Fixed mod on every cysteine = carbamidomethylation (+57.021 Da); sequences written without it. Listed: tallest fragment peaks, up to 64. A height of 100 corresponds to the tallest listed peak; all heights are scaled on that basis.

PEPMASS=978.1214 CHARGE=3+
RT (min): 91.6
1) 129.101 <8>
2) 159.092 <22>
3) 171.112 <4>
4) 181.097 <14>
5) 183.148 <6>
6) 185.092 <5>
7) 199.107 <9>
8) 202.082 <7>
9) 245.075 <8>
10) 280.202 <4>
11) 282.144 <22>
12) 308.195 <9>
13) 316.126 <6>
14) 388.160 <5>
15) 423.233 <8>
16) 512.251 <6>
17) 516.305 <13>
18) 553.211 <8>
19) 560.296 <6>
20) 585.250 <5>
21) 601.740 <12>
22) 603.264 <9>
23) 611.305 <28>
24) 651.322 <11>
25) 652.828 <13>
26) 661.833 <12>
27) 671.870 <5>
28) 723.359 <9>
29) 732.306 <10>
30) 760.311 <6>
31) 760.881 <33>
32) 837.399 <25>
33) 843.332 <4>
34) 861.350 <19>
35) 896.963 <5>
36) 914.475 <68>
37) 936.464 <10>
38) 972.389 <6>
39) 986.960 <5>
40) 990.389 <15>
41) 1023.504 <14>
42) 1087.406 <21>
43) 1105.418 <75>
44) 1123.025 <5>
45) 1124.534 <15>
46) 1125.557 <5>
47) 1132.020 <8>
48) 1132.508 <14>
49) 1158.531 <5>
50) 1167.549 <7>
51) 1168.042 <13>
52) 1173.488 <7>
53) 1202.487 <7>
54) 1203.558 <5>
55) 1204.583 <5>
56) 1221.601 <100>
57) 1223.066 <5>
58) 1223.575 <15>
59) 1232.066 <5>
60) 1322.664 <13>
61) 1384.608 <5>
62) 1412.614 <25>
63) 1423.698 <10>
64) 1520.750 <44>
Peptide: DETKEEEEDPPLPTTPTSVNYHFTR
Posterior probability: 99%
Formula: C127H190N32O48
Calculated monoisotopic mass: 2931.3410 Da
Bond coverage: 18 of 24
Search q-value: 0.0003
Protein: S-adenosylmethionine-dependent nucleotide dehydratase RSAD2 (RSAD2, Q8WXG1)
Position in protein: 57-81
Taxon: Homo sapiens
Precursor neutral mass: 2931.342 Da
Stretches of unproven order: D1-E2, T3-E5, P11-L12, F23-R25
Peak annotations:
  423.233 y3
  560.296 y4
  723.359 y5
  837.399 y6
  936.464 y7
  1023.504 y8
  512.251 y8^2
  1124.534 y9
  1221.601 y10
  611.305 y10^2
  1322.664 y11
  661.833 y11^2
  1423.698 y12
  1520.750 y13
  760.881 y13^2
  914.475 y16^2
  245.075 b2
  603.264 b5
  732.306 b6
  861.350 b7
  990.389 b8
  1105.418 b9
  553.211 b9^2
  1202.487 b10
  601.740 b10^2
  1412.614 b12
  1204.583 y10-NH3
  652.828 y11-H2O^2
  585.250 b5-H2O
  843.332 b7-H2O
  972.389 b8-H2O
  1087.406 b9-H2O
  1384.608 a12
  171.112 int PT-CO
  181.097 int PT-H2O
  199.107 int PT
  308.195 int PPL

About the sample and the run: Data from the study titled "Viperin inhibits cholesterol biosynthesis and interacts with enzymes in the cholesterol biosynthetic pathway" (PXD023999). Biological source: Homo sapiens. Sample conditions: strain: HEK293T; material: cells; genotype: 3x-FLAG-viperin overexpression; treatment: anti-FLAG pull-down; extract: anti-FLAG immunoprecipitation. For digestion, trypsin was used. Acquisition details: instrument Orbitrap Fusion, fragmentation HCD.